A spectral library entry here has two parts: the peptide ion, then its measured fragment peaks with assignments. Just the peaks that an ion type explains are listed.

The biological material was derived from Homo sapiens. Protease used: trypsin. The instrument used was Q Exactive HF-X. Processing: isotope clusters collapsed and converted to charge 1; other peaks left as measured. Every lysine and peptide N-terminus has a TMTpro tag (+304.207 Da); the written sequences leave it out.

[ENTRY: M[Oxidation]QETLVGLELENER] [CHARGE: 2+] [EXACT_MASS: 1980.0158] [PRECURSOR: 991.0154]
#MZ  norm. int.  Annotation
112.09  167  imm. R-NH3
158.09  172  y1-NH3
175.12  999  y1
304.16  102  y2
305.21  738  whole tag
401.18  195  y3-NH3
418.20  342  y3
452.25  228  b1
516.31  136  b2-CH4SO
547.25  95  y4
645.35  211  b3-CH4SO
660.33  592  y5
746.40  236  b4-CH4SO
789.38  127  y6
810.40  144  b4
859.49  241  b5-CH4SO
902.46  134  y7
923.48  334  b5
942.45  106  y8-NH3
958.56  286  b6-CH4SO
1022.55  122  b6
1058.55  362  y9
1079.58  99  b7
1171.63  393  y10
1257.71  178  b9-CH4SO
1272.68  528  y11
1401.72  176  y12
1512.76  146  y13-NH3
1529.78  451  y13
END
Conf.: 99%

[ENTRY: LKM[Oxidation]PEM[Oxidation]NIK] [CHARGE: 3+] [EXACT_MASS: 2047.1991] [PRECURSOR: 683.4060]
#MZ  norm. int.  Annotation
305.21  475  whole tag
390.30  239  a1
418.30  417  b1
451.32  999  y1
564.40  226  y2
678.45  234  y3
761.49  299  y4-CH4SO
822.61  190  a2
825.49  63  y4
850.60  544  b2
890.53  85  y5-CH4SO
933.64  384  b3-CH4SO
987.58  454  y6-CH4SO
997.64  220  b3
1051.58  170  y6
1134.61  80  y7-CH4SO
1159.74  270  b5-CH4SO
1195.74  69  a5
1223.73  88  b5
1420.81  156  b7-CH4SO
1566.92  108  y8-CH4SO
END
Conf.: 99%

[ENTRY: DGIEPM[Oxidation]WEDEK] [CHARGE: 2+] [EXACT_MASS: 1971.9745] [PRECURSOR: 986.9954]
#MZ  norm. int.  Annotation
159.09  56  imm. W
305.21  323  whole tag
392.24  44  a1
420.24  590  b1
451.32  592  y1
477.26  305  b2
562.35  433  a3
580.36  434  y2
691.40  179  a4
695.39  258  y3
719.39  999  b4
816.44  87  b5
824.43  161  y4
899.48  121  b6-CH4SO
1010.51  201  y5
1190.60  279  y7-CH4SO
END
Conf.: 99%

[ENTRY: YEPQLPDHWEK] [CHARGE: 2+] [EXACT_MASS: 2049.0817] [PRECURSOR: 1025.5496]
#MZ  norm. int.  Annotation
110.07  116  imm. H
226.12  150  int(PQ)
242.15  27  int(QL)
296.15  30  int(HW-CO)
305.21  352  whole tag
324.15  54  int(HW)
339.20  75  int(PQL)
350.15  89  int(PDH)
440.28  197  a1
451.32  745  y1
468.28  586  b1
536.23  58  int(PDHW)
551.28  39  int(PQLPD)
558.30  49  y6++
562.35  52  y2-H2O
569.33  217  a2
580.36  407  y2
597.32  999  b2
642.83  31  b8++
665.27  95  int(PDHWE)
688.34  70  int(PQLPDH)
766.44  453  y3
794.44  145  a4
822.43  639  b4
885.49  31  y4-H2O
903.50  606  y4
907.52  201  a5
935.52  495  b5
1018.52  57  y5
1097.57  92  y6-H2O
1115.58  831  y6
1147.60  304  b7
1228.67  114  y7
1256.66  58  a8
1284.65  119  b8
1339.69  35  y8-NH3
1435.77  31  y9-H2O
1442.74  50  a9
1453.78  585  y9
1470.73  29  b9
1564.81  41  y10-H2O
1582.82  55  y10
1599.78  70  b10
END
Conf.: 99%

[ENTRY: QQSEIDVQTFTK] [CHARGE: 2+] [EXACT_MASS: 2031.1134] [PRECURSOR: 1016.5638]
#MZ  norm. int.  Annotation
120.08  39  imm. F
212.10  24  int(QT-H2O)
217.08  24  int(SE)
229.12  23  int(ID)
230.11  29  int(QT)
305.21  327  whole tag
405.28  108  a1
433.27  541  b1
451.32  584  y1
533.34  79  a2
534.36  22  y2-H2O
552.37  375  y2
561.33  273  b2
620.37  45  a3
630.35  25  b3-H2O
648.36  175  b3
699.44  302  y3
749.41  128  a4
759.40  54  b4-H2O
777.41  552  b4
782.47  41  y4-H2O
800.49  422  y4
862.50  83  a5
890.49  300  b5
910.53  67  y5-H2O
911.52  108  y5-NH3
928.54  239  y5
987.51  38  b6-H2O
988.50  63  b6-NH3
1005.52  999  b6
1009.60  24  y6-H2O
1027.61  299  y6
1076.59  86  a7
1104.59  441  b7
1142.64  216  y7
1204.65  39  a8
1215.62  28  b8-NH3
1232.64  320  b8
1255.73  83  y8
1315.68  97  b9-H2O
1333.69  129  b9
1384.77  32  y9
1452.77  22  a10
1462.75  69  b10-H2O
1471.80  116  y10
1480.76  58  b10
1599.85  35  y11
2032.13  655  precursor
END
Conf.: 99%